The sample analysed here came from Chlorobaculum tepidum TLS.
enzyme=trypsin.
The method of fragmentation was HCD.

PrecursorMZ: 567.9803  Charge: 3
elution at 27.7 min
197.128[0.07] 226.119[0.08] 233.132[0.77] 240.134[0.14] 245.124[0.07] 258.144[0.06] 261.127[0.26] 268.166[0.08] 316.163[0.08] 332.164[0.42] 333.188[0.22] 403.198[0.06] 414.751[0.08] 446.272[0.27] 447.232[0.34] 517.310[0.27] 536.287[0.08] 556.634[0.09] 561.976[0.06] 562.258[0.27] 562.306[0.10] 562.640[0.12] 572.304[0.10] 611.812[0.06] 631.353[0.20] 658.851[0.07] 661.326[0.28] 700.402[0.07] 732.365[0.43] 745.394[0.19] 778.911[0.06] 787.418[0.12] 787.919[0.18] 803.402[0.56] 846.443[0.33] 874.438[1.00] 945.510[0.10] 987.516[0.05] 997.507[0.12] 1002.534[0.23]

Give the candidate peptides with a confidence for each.
KGSIADKGVTNNAIASR
Reliability: 0.99

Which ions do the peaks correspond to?
  240.134 int(GSI-H2O)
  245.124 y2-NH3
  258.144 int(GSI)
  316.163 y3-NH3
  333.188 y3
  446.272 y4
  517.310 y5
  561.976 precursor-H2O^3+
  562.306 precursor-NH3^3+
  562.640 precursor-NH3^3+ isotope
  572.304 b6
  631.353 y6
  658.851 y13^2+
  700.402 b7
  745.394 y7
  778.911 y16-NH3^2+
  787.418 y16^2+
  787.919 y16^2+ isotope
  846.443 y8
  945.510 y9
  1002.534 y10
Probably mixed in: M[Oxidation]IAAAVDGGASR, charge 2, m/z 567.78; its peaks: b2 261.127, b3 332.164, b4 403.198, y5 447.232, y6 562.258, y7 661.326, y8 732.365, y9 803.402, y10 874.438, y11 987.516